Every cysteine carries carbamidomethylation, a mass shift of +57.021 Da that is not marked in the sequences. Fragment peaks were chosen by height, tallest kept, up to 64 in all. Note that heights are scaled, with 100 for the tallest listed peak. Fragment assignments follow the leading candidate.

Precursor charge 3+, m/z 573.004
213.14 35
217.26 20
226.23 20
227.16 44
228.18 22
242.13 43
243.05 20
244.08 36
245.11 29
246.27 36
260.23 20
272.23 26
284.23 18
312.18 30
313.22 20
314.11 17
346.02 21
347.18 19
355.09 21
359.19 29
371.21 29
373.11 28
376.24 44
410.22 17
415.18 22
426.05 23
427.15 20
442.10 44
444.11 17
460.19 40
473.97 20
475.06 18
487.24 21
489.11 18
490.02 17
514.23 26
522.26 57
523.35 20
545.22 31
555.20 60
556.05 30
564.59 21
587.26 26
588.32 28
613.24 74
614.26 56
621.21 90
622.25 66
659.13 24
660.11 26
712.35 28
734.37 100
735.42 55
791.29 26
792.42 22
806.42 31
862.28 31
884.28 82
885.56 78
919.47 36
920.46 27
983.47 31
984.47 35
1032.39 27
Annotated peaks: 246.27 y2 | 359.19 y3 | 376.24 b8-H2O 2+ | 514.23 a5 | 522.26 y4 | 523.35 y4 iso1 | 588.32 y11 2+ | 613.24 b6 | 621.21 y5 | 712.35 b7 | 734.37 y6 | 735.42 y6 iso1 | 884.28 b9 | 983.47 b10
Sequence: VPTPFAVGDVIVYLVK
Chance of being right: 0.99
Other contenders: none
Calculated monoisotopic mass: 1715.9862 Da
Backbone bonds with an ion: 9 of 15
Protein: Probable metallo-hydrolase YqjP (yqjP, P54553)
Location: 11-26
Organism: Bacillus subtilis
Measured neutral mass: 1715.990 Da

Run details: The sample under study is from Bacillus subtilis subsp. subtilis NCIB 3610 = ATCC 6051 = DSM 10. Conditions of this sample: strain: NCIB 3610; material: pellicle biofilm cells; time: 28 h. Protease: trypsin. Frag. method: HCD. Fragment tolerance: 0.5 m/z.